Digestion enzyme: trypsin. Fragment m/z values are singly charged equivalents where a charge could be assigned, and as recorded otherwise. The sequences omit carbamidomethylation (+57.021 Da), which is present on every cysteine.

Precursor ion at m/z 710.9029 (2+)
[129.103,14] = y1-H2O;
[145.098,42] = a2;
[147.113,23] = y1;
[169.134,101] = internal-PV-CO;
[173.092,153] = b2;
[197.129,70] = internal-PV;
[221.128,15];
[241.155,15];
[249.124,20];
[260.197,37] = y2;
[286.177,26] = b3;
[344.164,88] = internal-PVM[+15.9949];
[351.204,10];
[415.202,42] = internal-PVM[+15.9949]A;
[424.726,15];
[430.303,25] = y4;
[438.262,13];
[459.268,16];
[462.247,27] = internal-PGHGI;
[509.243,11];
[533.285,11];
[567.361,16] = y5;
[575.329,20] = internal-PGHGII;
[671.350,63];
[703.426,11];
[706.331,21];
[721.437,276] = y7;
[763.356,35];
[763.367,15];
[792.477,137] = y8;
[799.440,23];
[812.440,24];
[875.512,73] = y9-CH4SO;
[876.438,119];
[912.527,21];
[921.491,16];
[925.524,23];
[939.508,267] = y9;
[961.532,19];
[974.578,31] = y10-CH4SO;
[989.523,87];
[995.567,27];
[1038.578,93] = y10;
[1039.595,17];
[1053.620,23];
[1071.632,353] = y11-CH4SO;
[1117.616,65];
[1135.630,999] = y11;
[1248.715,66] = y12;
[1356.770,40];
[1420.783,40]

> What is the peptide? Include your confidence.
  TAIPVM[+15.9949]APGHGIIK	99%

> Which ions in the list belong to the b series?
b2 and b3.

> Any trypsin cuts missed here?
Count: 0.

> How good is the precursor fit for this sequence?
Theory gives m/z 710.9027; the error is then +0.3 ppm.